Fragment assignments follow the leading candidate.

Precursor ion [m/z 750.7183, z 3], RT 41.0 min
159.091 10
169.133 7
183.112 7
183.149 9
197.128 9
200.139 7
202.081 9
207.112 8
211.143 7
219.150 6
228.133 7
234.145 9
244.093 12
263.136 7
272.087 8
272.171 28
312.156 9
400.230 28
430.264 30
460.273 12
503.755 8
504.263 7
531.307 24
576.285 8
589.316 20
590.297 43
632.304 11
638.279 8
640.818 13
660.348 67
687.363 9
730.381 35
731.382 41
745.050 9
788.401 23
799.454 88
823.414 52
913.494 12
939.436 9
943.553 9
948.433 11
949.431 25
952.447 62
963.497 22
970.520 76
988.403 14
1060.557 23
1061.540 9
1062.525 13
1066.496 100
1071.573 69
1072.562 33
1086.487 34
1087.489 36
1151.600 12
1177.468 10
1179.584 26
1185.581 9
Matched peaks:
| m/z | ion |
|---|---|
| 460.273 | y4 |
| 589.316 | y5 |
| 799.454 | y7 |
| 400.230 | y7^2 |
| 913.494 | y8 |
| 970.520 | y9 |
| 1071.573 | y10 |
| 531.307 | b4 |
| 660.348 | b5 |
| 823.414 | b6 |
| 952.447 | b7 |
| 1066.496 | b8 |
| 1179.584 | b9 |
| 590.297 | b9^2 |
| 640.818 | b10^2 |
| 632.304 | b10-17^2 |
| 745.050 | parent-17^3 |
| 183.149 | int. PI-28 |
| 200.139 | int. NL-28 |
| 211.143 | int. PI |
| 228.133 | int. NL |
| 244.093 | int. EN |
Possible sequences: {"RVFQEYENLTGNPIEEAIK": "99%"}
Elemental formula: C100H156N26O33
Precursor mass error: +0.1 ppm
Share of listed intensity explained: 58%
Backbone bonds with an ion: 11 of 18
Observed mass: 2249.133 Da
Stretches of unproven order: R1-Q4, P13-I14, E16-K19

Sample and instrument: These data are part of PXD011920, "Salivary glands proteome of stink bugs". Sample conditions: material: salivary glands (mature females); extract: soluble protein, trypsin digest. Protease for the digest: trypsin. The experiment used Q Exactive Plus as its mass spectrometer.